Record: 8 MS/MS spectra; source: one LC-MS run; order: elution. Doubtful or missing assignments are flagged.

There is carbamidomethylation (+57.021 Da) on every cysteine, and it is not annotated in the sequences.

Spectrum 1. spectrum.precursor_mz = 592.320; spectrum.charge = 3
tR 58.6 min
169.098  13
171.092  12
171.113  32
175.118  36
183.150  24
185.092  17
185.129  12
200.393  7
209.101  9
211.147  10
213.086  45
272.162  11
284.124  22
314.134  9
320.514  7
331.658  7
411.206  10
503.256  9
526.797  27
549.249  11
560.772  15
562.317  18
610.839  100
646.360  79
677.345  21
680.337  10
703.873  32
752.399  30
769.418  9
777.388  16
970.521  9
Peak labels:
- 175.12: y1
- 526.80: y9^2
- 562.32: y10^2
- 610.84: y11^2
- 646.36: y12^2
- 703.87: y13^2
- 752.40: y14^2
- 171.11: b2
- 272.16: b3
- 169.10: internal AP
- 185.09: internal PD-CO
- 213.09: internal PD
- 284.12: internal PDA
- 314.13: internal TPD
Match: GITPDAPAPVSVP(ox)RPER
Probability correct: 0.25
Other possibilities: GITPDAPAPVSVPRP(ox)ER - 0.25; GITPDAPAP(ox)VSVPRPER - 0.20

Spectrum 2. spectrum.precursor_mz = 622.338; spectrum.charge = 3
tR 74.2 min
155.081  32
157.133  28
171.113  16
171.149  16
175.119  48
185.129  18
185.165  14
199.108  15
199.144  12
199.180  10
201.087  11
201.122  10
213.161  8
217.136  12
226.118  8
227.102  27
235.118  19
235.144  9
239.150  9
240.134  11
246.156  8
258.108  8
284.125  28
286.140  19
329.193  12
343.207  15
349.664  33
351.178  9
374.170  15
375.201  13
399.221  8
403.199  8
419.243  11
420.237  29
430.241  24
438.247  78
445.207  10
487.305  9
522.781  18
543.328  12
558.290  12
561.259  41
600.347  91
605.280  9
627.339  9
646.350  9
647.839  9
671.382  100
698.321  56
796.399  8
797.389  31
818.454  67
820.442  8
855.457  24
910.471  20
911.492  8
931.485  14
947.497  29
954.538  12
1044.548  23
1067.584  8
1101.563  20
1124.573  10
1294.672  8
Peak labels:
- 175.12: y1
- 375.20: y3
- 561.26: y5
- 698.32: y6
- 349.66: y6^2
- 797.39: y7
- 910.47: y8
- 1124.57: y10
- 1294.67: y12
- 647.84: y12^2
- 627.34: b6
- 855.46: b8
- 239.15: b2-H2O
- 240.13: b2-NH3
- 258.11: internal GEA
- 286.14: internal GID
- 399.22: internal LGID
Match: KQEALGIDVLVHGEAER picked at isotope +1
Probability correct: 0.99
Other possibilities: none found

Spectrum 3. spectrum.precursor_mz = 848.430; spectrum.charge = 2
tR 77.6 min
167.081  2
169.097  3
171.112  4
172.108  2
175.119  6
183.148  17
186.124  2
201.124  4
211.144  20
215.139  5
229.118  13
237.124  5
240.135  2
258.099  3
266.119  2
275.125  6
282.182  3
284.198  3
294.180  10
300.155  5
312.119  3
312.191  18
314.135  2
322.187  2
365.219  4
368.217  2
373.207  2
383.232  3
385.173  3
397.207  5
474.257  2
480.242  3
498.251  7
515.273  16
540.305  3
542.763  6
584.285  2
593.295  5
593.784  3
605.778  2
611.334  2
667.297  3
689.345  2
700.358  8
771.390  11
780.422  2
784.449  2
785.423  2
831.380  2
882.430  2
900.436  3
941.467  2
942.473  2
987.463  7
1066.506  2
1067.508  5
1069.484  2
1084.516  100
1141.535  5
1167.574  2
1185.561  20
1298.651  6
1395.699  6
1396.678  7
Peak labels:
- 175.12: y1
- 515.27: y4
- 700.36: y6
- 771.39: y7
- 900.44: y8
- 987.46: y9
- 1084.52: y10
- 542.76: y10^2
- 1185.56: y11
- 1298.65: y12
- 1395.70: y13
- 229.12: b2
- 300.16: b3
- 397.21: b4
- 611.33: b6
- 498.25: y4-NH3
- 882.43: y8-H2O
- 1066.51: y10-H2O
- 584.29: y11-H2O^2
- 689.35: y13-H2O^2
- 201.12: a2
- 169.10: internal AP
- 183.15: internal PL-CO
- 211.14: internal PL
- 215.14: internal LT
- 282.18: internal APL
- 294.18: internal PLT-H2O
- 312.19: internal PLT
- 314.14: internal PSE
- 383.23: internal APLT
- 385.17: internal PSEA
- 1067.51: y10-H2O 13C
Match: LDAPLTPSEAGQPGWR picked at isotope +1
Probability correct: 0.99
Other possibilities: none found

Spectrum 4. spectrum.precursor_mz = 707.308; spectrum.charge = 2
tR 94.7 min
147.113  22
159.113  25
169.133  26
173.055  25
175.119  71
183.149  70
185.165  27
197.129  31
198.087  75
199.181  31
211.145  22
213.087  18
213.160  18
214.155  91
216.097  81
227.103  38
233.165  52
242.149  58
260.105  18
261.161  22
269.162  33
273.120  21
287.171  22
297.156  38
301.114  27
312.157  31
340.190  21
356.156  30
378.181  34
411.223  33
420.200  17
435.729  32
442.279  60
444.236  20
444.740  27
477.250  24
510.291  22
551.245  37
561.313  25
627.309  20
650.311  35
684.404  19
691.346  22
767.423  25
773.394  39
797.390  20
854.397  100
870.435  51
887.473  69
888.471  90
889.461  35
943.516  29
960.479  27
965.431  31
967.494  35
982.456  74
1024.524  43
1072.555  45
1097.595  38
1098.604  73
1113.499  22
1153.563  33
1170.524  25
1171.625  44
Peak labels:
- 175.12: y1
- 420.20: y3
- 551.25: y4
- 650.31: y5
- 854.40: y7
- 982.46: y8
- 1113.50: y9
- 1170.52: y10
- 173.06: b2
- 301.11: b4
- 965.43: y8-NH3
- 216.10: a3
- 273.12: a4
- 260.11: internal AGM
- 378.18: internal FVM
Match: N(deam)GAGMQGFVMNMR
Probability correct: 0.98
Other possibilities: none found

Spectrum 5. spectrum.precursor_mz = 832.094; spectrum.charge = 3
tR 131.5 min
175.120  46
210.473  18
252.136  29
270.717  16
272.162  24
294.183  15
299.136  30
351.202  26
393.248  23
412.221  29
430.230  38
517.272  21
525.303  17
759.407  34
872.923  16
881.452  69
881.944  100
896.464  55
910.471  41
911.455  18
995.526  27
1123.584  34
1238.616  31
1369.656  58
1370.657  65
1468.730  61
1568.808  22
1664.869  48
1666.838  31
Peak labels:
- 175.12: y1
- 517.27: y4
- 759.41: y6
- 896.46: y7
- 995.53: y8
- 1123.58: y9
- 1238.62: y10
- 1369.66: y11
- 1468.73: y12
- 1664.87: y14
- 881.45: y15^2
- 272.16: b3
- 430.23: b5
- 412.22: b5-H2O
- 525.30: b6-H2O
- 252.14: internal GPP
- 294.18: internal PPV
- 351.20: internal GPPV
- 393.25: internal PPVV
- 1370.66: y11 13C
Match: SALSALMGPPVVMDQVHEINIDR picked at isotope +2
Probability correct: 0.99
Other possibilities: none found

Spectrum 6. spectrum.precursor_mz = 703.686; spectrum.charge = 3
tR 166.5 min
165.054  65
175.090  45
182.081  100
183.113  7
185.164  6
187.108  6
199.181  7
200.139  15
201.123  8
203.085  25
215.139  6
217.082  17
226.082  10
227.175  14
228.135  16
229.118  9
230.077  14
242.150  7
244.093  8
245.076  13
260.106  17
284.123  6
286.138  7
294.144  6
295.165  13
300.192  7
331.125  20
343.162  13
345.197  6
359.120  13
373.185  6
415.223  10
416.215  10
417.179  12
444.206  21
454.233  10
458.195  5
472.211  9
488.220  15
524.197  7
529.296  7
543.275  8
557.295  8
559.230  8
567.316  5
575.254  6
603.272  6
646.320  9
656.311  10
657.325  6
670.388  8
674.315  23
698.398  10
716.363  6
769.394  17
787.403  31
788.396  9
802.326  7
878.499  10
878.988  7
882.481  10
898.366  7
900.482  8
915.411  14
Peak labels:
- 182.08: y1
- 295.17: y2
- 203.09: b2
- 260.11: b3
- 373.19: b4
- 488.22: b5
- 575.25: b6
- 674.32: b7
- 787.40: b8
- 900.48: b9
- 656.31: b7-H2O
- 769.39: b8-H2O
- 882.48: b9-H2O
- 175.09: a2
- 345.20: a4
- 646.32: a7
- 286.14: internal GLD
- 300.19: internal SVL
- 331.13: internal TDN
- 343.16: internal DNL
- 359.12: internal DEN
- 417.18: internal MGLD
- 444.21: internal ITDN
Match: AMGLDSVLIITDNLDENLY
Probability correct: 0.99
Other possibilities: none found

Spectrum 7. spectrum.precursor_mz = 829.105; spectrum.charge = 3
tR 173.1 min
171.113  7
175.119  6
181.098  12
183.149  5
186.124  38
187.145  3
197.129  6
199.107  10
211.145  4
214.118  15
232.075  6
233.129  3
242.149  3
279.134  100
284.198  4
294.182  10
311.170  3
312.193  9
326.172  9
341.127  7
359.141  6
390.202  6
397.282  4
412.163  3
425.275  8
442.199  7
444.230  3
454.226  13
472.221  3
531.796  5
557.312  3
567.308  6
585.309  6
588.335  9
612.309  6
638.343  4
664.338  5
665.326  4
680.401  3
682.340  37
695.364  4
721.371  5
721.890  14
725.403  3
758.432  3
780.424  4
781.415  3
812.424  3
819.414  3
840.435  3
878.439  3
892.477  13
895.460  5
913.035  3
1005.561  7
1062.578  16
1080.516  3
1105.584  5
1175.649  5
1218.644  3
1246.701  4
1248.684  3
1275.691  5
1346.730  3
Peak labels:
- 279.13: y2
- 442.20: y3
- 214.12: b2
- 311.17: b3
- 780.42: b7
- 895.46: b8
- 1105.58: b10
- 1275.69: b12
- 186.12: a2
- 242.15: internal GIA
- 284.20: internal LLG
- 294.18: internal PTI-H2O
- 312.19: internal PTI
- 326.17: internal PVE
- 341.13: internal CPT-H2O
- 359.14: internal CPT
- 397.28: internal LLGI
- 425.28: internal PTIL
- 454.23: internal PVEQ
- 472.22: internal CPTI
- 588.34: internal PTILY
- 682.34: internal PVEQLD
Match: NVPVEQLDPLLGIACPTILYPY
Probability correct: 0.90
Other possibilities: none found

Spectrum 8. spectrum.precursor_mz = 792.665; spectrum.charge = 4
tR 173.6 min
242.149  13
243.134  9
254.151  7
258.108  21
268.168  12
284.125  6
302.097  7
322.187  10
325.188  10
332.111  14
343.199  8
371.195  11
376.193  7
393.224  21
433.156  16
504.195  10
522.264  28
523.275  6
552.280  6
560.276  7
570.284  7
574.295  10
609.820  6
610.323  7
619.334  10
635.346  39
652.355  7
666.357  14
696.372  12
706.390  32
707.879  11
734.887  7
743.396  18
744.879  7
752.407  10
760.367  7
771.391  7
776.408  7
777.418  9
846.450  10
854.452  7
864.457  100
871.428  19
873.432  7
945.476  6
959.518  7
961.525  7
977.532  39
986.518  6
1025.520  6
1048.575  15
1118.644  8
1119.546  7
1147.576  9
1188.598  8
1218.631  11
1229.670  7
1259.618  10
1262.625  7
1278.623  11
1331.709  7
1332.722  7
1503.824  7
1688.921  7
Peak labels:
- 322.19: y2
- 393.22: y3
- 522.26: y4
- 635.35: y5
- 706.39: y6
- 864.46: y8
- 977.53: y9
- 1048.58: y10
- 1278.62: y12
- 242.15: b3
- 371.20: b4
- 570.28: b7
- 1147.58: b13
- 574.30: b13^2
- 1218.63: b14
- 609.82: b14^2
- 1331.71: b15
- 666.36: b15^2
- 752.41: b17^2
- 376.19: y3-NH3
- 776.41: y7-NH3
- 846.45: y8-H2O
- 959.52: y9-H2O
- 552.28: b7-H2O
- 743.40: b17-H2O^2
- 343.20: a4
- 243.13: internal LE
- 258.11: internal GEA
- 302.10: internal DDA
- 332.11: internal TDD
- 433.16: internal TTDD
- 610.32: b14^2 13C
- 1332.72: b15 13C
Match: AIGEAGAANAALHAIATLATTDDALASALEAFR
Probability correct: 0.98
Other possibilities: none found

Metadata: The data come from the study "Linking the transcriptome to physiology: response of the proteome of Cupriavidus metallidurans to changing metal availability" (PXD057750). Biological source: Cupriavidus metallidurans CH34. Sample conditions: medium: Tris-buffered mineral salt medium with sodium gluconate. Proteins were cut into peptides with trypsin. Run on Orbitrap Exploris 480, fragmented with HCD.